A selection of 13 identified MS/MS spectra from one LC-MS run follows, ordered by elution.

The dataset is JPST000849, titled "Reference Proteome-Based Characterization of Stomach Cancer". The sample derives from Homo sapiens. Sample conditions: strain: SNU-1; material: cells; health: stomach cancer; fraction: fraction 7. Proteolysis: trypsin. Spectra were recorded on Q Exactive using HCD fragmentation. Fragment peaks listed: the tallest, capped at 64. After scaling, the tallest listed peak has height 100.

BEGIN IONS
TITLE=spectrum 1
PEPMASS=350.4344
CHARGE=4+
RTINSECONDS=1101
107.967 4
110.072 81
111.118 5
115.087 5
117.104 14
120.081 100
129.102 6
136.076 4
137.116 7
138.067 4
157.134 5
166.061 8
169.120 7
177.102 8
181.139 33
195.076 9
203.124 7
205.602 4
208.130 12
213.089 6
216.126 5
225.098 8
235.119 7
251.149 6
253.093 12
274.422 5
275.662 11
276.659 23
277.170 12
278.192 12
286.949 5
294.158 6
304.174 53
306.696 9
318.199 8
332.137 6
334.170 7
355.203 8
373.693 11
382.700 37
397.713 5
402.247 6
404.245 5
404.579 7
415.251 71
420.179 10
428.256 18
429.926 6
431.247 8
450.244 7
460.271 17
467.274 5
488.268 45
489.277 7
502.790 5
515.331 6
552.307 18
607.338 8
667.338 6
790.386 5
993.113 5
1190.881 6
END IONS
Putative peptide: GGR[Label:13C(6)]PGGFPDHPHR[Label:13C(6)] (99%)
Explained intensity: 61%
Cleavages seen: 9 of 12
Source protein: Pirin (PIR, O00625)
Precursor neutral mass: 1397.708 Da
Peak identities: 110.072 imm H, 120.081 imm F, 181.139 y1, 208.130 y3++, 213.089 int(PD), 216.126 b5++, 225.098 int(DH-CO), 235.119 int(HP), 253.093 int(DH), 276.659 y4++, 277.170 b3, 318.199 y2, 334.170 y5++, 373.693 y6-H2O++, 382.700 y6++, 415.251 y3, 431.247 b5, 460.271 a6, 488.268 b6, 552.307 y4, 667.338 y5

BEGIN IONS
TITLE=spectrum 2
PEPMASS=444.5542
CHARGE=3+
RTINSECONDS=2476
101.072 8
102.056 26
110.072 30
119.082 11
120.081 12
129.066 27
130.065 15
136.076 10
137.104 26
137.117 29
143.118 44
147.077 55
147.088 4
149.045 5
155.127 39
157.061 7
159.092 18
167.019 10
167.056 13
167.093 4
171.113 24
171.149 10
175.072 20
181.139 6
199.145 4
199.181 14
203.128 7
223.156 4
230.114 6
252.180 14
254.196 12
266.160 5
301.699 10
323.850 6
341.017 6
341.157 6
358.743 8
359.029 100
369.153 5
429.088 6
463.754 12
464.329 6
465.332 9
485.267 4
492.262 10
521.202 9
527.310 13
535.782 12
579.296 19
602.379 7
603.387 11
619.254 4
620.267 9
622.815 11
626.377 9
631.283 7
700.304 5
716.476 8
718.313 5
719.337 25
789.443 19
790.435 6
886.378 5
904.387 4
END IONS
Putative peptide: SSSSGHYVSWVK[Label:13C(6)15N(2)] (99%)
Explained intensity: 37%
Cleavages seen: 10 of 11
Source protein: Ubiquitin carboxyl-terminal hydrolase 14 (USP14, P54578)
Precursor neutral mass: 1330.641 Da
Peak identities: 110.072 imm H, 136.076 imm Y, 137.117 y1-H2O, 147.077 a2, 155.127 y1, 157.061 b2-H2O, 159.092 imm W, 175.072 b2, 254.196 y2, 369.153 int(SSGH), 463.754 y7++, 492.262 y8++, 527.310 y4, 535.782 y9++, 579.296 y10++, 622.815 y11++, 626.377 y5, 789.443 y6

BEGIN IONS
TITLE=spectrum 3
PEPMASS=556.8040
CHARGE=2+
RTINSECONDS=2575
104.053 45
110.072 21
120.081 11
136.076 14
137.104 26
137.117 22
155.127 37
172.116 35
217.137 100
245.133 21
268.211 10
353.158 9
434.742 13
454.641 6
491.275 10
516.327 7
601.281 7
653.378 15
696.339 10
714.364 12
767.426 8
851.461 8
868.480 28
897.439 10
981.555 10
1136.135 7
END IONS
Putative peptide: MLTNHTFIK[Label:13C(6)15N(2)] (99%)
Explained intensity: 75%
Cleavages seen: 7 of 8
Source protein: Dual specificity mitogen-activated protein kinase kinase 2 (MAP2K2, P36507)
Precursor neutral mass: 1111.593 Da
Peak identities: 104.053 imm M, 110.072 imm H, 120.081 imm F, 137.117 y1-H2O, 155.127 y1, 217.137 a2, 245.133 b2, 268.211 y2, 353.158 int(TNH), 434.742 y7++, 491.275 y8++, 516.327 y4, 653.378 y5, 767.426 y6, 851.461 y7-NH3, 868.480 y7, 981.555 y8

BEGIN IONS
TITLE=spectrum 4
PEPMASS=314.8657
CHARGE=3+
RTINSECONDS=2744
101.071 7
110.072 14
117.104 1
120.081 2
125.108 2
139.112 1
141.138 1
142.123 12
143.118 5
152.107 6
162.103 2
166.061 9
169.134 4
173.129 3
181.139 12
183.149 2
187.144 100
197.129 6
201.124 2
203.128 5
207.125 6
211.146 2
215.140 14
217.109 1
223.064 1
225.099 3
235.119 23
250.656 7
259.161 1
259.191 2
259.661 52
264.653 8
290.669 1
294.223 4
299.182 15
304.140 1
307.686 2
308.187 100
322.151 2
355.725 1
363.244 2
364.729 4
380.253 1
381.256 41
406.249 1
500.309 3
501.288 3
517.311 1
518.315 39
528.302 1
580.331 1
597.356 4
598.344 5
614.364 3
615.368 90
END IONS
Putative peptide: LTLPHSIR[Label:13C(6)] (99%)
Explained intensity: 87%
Cleavages seen: 6 of 7
Source protein: Ribosomal L1 domain-containing protein 1 (RSL1D1, O76021)
Precursor neutral mass: 941.575 Da
Peak identities: 110.072 imm H, 173.129 int(SI-CO), 181.139 y1, 183.149 int(LP-CO), 187.144 a2, 197.129 b2-H2O, 201.124 int(SI), 207.125 int(PH-CO), 211.146 int(LP), 215.140 b2, 225.099 int(HS), 235.119 int(PH), 250.656 y4-H2O++, 259.661 y4++, 294.223 y2, 299.182 y5-H2O++, 304.140 int(PHS-H2O), 308.187 y5++, 322.151 int(PHS), 355.725 y6-H2O++, 363.244 y3-H2O, 364.729 y6++, 381.256 y3, 406.249 y7-H2O++, 500.309 y4-H2O, 501.288 y4-NH3, 518.315 y4, 597.356 y5-H2O, 598.344 y5-NH3, 615.368 y5

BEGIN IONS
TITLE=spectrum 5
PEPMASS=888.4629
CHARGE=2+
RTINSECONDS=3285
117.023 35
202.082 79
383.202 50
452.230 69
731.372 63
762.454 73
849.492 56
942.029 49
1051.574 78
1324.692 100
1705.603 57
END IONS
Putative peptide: SNIHSSVMASPGGLSAVR[Label:13C(6)] (90%)
Explained intensity: 73%
Cleavages seen: 6 of 17
Source protein: Anillin (ANLN, Q9NQW6)
Precursor neutral mass: 1774.911 Da
Peak identities: 202.082 b2, 452.230 b4, 731.372 y15++, 762.454 y8, 849.492 y9, 1051.574 y11, 1324.692 y14

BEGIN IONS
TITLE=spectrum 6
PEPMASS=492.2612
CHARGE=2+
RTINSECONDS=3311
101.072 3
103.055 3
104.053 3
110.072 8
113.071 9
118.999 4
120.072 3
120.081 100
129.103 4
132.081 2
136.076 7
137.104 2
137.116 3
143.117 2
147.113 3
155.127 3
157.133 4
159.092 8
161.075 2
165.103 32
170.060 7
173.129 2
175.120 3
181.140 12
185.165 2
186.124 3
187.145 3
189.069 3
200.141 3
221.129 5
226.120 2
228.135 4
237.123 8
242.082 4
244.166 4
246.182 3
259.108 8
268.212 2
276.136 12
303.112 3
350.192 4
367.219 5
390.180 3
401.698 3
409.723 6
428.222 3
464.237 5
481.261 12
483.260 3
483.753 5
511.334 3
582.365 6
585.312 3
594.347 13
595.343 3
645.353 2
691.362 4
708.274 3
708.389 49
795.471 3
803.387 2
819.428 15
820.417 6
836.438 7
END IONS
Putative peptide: FQNLNWR[Label:13C(6)] (99%)
Explained intensity: 59%
Cleavages seen: 6 of 6
Source protein: Opioid growth factor receptor (OGFR, Q9NZT2)
Precursor neutral mass: 982.508 Da
Peak identities: 101.072 imm Q, 120.081 imm F, 159.092 imm W, 181.140 y1, 200.141 int(NL-CO), 228.135 int(NL), 259.108 b2-NH3, 276.136 b2, 350.192 y2-NH3, 367.219 y2, 390.180 b3, 464.237 y3-NH3, 481.261 y3, 483.260 prec-H2O++, 483.753 prec-NH3++, 594.347 y4, 691.362 y5-NH3, 708.389 y5, 803.387 b6, 819.428 y6-NH3, 836.438 y6

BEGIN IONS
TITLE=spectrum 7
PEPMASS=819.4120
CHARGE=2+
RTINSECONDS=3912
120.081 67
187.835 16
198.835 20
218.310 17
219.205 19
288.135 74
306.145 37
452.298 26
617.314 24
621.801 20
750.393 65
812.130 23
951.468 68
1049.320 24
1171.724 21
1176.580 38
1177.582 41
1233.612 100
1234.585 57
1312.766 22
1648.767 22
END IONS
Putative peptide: GTFVGPQGGSPWAQSR[Label:13C(6)] (90%)
Explained intensity: 64%
Cleavages seen: 5 of 15
Source protein: Protein FAM83G (FAM83G, A6ND36)
Precursor neutral mass: 1636.809 Da
Peak identities: 120.081 imm F, 288.135 b3-H2O, 306.145 b3, 617.314 y12++, 750.393 y6, 951.468 y9, 1176.580 y11, 1177.582 y11 iso1, 1233.612 y12

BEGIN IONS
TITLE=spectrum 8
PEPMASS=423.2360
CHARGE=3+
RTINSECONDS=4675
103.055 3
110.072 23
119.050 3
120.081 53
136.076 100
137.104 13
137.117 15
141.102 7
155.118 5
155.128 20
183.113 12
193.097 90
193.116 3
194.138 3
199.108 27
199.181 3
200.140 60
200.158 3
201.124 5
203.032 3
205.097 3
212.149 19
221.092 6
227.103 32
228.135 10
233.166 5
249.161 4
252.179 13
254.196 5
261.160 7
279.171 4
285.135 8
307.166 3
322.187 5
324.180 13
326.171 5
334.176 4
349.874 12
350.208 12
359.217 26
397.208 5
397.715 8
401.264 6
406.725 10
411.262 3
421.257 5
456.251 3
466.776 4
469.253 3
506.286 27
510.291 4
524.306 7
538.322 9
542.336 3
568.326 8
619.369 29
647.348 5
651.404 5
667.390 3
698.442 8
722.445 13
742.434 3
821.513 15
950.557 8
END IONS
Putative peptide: GYPEVALHFVK[Label:13C(6)15N(2)] (99%)
Explained intensity: 60%
Cleavages seen: 9 of 10
Source protein: Coatomer subunit alpha (COPA, P53621)
Precursor neutral mass: 1266.686 Da
Peak identities: 110.072 imm H, 120.081 imm F, 136.076 imm Y, 137.117 y1-H2O, 155.128 y1, 193.097 a2, 199.108 int(PE-CO), 221.092 b2, 227.103 int(PE), 254.196 y2, 285.135 int(HF), 322.187 int(ALH), 326.171 int(PEV), 349.874 y9+++, 350.208 y9+++ iso1, 397.208 int(PEVA), 401.264 y3, 411.262 y7++, 421.257 int(VALH), 466.776 y8-H2O++, 469.253 int(ALHF), 510.291 int(PEVAL), 524.306 y9++, 538.322 y4, 647.348 int(PEVALH), 651.404 y5, 722.445 y6, 821.513 y7, 950.557 y8

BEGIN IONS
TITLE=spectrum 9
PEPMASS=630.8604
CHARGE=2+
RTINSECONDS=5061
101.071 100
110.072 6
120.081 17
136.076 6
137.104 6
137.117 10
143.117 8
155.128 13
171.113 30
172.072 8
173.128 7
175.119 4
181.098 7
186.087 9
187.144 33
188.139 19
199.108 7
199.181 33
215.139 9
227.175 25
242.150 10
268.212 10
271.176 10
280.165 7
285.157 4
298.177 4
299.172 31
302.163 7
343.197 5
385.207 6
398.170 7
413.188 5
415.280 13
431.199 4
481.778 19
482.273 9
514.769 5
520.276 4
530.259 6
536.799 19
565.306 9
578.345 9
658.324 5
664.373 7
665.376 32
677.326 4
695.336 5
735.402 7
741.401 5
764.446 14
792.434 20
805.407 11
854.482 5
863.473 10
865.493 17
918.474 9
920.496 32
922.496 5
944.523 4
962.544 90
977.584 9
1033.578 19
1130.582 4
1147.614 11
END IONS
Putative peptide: IGQPTVSYFLK[Label:13C(6)15N(2)] (99%)
Explained intensity: 57%
Cleavages seen: 9 of 10
Source protein: Large ribosomal subunit protein uL11m (MRPL11, Q9Y3B7)
Precursor neutral mass: 1259.706 Da
Peak identities: 101.071 imm Q, 120.081 imm F, 136.076 imm Y, 137.117 y1-H2O, 143.117 a2, 155.128 y1, 171.113 b2, 181.098 int(PT-H2O), 186.087 int(GQ), 199.108 int(PT), 268.212 y2, 271.176 a3, 280.165 int(PTV-H2O), 298.177 int(PTV), 299.172 b3, 385.207 int(PTVS), 398.170 int(SYF), 415.280 y3, 481.778 y8++, 536.799 y9-H2O++, 565.306 y10-H2O++, 578.345 y4, 665.376 y5, 764.446 y6, 865.493 y7, 962.544 y8

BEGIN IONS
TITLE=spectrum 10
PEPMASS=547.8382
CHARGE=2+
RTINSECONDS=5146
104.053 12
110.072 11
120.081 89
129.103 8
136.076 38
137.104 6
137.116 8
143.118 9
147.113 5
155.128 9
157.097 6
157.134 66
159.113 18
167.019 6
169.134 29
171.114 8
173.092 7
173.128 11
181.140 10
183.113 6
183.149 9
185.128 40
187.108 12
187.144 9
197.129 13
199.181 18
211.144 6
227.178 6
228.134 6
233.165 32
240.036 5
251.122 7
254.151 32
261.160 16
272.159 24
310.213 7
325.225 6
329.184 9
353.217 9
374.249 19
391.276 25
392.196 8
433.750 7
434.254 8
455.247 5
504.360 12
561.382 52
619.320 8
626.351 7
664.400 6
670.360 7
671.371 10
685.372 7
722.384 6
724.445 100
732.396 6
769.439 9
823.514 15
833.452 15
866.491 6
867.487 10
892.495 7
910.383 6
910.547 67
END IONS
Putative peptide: ALSVYGLPIR[Label:13C(6)] (99%)
Explained intensity: 54%
Cleavages seen: 7 of 9
Source protein: Ribosomal oxygenase 1 (RIOX1, Q9H6W3)
Precursor neutral mass: 1093.662 Da
Peak identities: 136.076 imm Y, 143.118 int(GL-CO), 157.134 a2, 159.113 int(SV-CO), 171.114 int(GL), 181.140 y1, 183.149 int(LP-CO), 185.128 b2, 187.108 int(SV), 211.144 int(LP), 254.151 b3-H2O, 272.159 b3, 353.217 b4-H2O, 374.249 y3-NH3, 391.276 y3, 504.360 y4, 561.382 y5, 724.445 y6, 823.514 y7, 910.547 y8

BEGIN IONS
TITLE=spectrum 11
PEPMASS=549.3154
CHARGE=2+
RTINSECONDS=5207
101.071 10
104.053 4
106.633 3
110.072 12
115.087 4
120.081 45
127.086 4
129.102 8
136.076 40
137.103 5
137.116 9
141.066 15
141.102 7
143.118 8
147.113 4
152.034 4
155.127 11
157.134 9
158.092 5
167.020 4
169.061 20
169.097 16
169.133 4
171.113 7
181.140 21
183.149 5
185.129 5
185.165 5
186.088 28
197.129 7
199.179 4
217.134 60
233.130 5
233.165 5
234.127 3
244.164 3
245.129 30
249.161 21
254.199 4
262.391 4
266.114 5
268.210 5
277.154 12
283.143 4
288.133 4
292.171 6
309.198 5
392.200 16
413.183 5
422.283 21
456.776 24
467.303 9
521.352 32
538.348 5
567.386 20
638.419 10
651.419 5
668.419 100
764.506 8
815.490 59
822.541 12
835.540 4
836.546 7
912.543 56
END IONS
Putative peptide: ANPFFVLQR[Label:13C(6)] (99%)
Explained intensity: 61%
Cleavages seen: 7 of 8
Source protein: TBC1 domain family member 9B (TBC1D9B, Q66K14)
Precursor neutral mass: 1096.616 Da
Peak identities: 101.071 imm Q, 120.081 imm F, 158.092 a2, 169.061 b2-NH3, 181.140 y1, 186.088 b2, 217.134 int(PF-CO), 245.129 int(PF), 266.114 b3-NH3, 283.143 b3, 292.171 y2-NH3, 309.198 y2, 392.200 int(PFF), 413.183 b4-NH3, 422.283 y3, 456.776 y7++, 521.352 y4, 668.419 y5, 815.490 y6, 912.543 y7

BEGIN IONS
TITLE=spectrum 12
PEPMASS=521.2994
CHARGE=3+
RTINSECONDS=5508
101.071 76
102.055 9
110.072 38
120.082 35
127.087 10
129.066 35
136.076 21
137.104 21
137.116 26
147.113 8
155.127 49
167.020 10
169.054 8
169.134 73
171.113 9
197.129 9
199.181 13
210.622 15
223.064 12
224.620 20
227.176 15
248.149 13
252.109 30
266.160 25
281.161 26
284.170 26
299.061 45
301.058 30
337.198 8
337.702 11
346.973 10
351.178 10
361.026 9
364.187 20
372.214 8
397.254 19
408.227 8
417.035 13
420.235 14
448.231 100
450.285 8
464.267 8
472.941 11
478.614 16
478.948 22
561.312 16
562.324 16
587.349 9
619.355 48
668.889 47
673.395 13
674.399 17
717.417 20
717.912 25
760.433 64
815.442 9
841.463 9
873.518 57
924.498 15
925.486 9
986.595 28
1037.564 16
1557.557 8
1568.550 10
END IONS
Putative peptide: GAPVGGHILSYLLEK[Label:13C(6)15N(2)] (99%)
Explained intensity: 66%
Cleavages seen: 10 of 14
Source protein: Unconventional myosin-Ic (MYO1C, O00159)
Precursor neutral mass: 1560.876 Da
Peak identities: 101.071 a2, 102.055 imm E, 110.072 imm H, 129.066 b2, 136.076 imm Y, 137.116 y1-H2O, 155.127 y1, 169.134 int(PV-CO), 197.129 int(PV), 199.181 int(IL-CO), 227.176 int(IL), 252.109 int(GGH), 266.160 y2-H2O, 284.170 y2, 351.178 int(VGGH), 364.187 int(LSY), 397.254 y3, 448.231 int(PVGGH), 478.614 y13+++, 478.948 y13+++ iso1, 561.312 int(PVGGHI), 619.355 y11++, 668.889 y12++, 673.395 y5, 717.417 y13++, 717.912 y13++ iso1, 760.433 y6, 873.518 y7, 986.595 y8

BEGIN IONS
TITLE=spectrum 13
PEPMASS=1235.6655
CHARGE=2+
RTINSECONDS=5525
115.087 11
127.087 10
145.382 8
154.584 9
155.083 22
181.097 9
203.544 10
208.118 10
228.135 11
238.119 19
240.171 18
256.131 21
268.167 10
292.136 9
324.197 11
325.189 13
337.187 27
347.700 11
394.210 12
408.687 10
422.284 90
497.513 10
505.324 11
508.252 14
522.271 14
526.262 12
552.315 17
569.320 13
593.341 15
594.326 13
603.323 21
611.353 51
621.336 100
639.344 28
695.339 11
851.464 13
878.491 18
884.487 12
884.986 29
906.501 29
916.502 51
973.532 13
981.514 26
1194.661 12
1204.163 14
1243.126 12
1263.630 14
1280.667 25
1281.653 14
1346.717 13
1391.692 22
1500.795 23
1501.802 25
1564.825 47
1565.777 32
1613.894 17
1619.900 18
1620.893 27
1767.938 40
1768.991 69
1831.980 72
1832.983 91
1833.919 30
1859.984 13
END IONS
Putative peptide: GPTVGGGLPGIGVQGLEGNLQM[Oxidation]PGIK[Label:13C(6)15N(2)] (90%)
Explained intensity: 57%
Cleavages seen: 9 of 25
Source protein: Neuroblast differentiation-associated protein AHNAK (AHNAK, Q09666)
Precursor neutral mass: 2469.316 Da
Peak identities: 127.087 a2, 155.083 b2, 228.135 a3, 238.119 b3-H2O, 256.131 b3, 268.167 int(GLP), 325.189 int(GGLP), 337.187 b4-H2O, 394.210 b5-H2O, 422.284 y4, 505.324 y5-CH4SO, 508.252 b7-H2O, 526.262 b7, 552.315 int(PGIGVQ), 569.320 y5, 611.353 a8, 621.336 b8-H2O, 639.344 b8, 906.501 b11, 916.502 y18++, 981.514 y9, 1263.630 y12-NH3, 1280.667 y12, 1391.692 y13-NH3, 1564.825 y15, 1831.980 y18, 1832.983 y18 iso1